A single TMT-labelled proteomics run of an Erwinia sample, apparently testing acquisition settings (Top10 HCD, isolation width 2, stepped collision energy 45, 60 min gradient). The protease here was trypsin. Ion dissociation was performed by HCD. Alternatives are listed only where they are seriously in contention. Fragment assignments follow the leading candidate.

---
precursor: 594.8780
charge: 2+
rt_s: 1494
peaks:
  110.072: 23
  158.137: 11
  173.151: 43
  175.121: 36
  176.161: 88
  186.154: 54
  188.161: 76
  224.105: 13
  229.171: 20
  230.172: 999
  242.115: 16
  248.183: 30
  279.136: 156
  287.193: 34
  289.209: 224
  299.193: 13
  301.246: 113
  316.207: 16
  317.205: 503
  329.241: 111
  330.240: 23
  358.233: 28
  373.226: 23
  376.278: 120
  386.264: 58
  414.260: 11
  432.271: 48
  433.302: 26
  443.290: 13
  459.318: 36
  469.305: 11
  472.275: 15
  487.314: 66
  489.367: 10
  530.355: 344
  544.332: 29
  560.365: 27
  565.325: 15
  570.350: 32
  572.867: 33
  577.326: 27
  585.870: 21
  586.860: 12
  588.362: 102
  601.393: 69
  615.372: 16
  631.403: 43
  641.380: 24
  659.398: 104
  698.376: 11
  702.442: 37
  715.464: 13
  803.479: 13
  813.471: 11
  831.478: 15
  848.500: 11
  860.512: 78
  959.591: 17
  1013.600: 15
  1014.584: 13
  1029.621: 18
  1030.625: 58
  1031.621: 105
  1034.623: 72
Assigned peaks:
  230.172 intact tag
  301.246 a(1)+
  329.241 b(1)+
  376.278 y(1)+
  386.264 b(2)+
  433.302 y(2)+
  459.318 a(3)+
  469.305 b(3)-H2O+
  487.314 b(3)+
  530.355 y(3)+
  560.365 a(4)+
  570.350 b(4)-H2O+
  585.870 p-H2O++
  588.362 b(4)+
  601.393 y(4)+
  631.403 a(5)+
  659.398 b(5)+
  702.442 y(5)+
  813.471 b(7)+
  860.512 y(7)+
Peptide call: [TMT6plex]-VGTTAPGK[TMT6plex] (almost certain)
Elemental formula: C47[13C]8H95N11[15N]2O15; Precursor mass error: +11.3 ppm; Explained intensity: 54%; Bond coverage: 7 of 7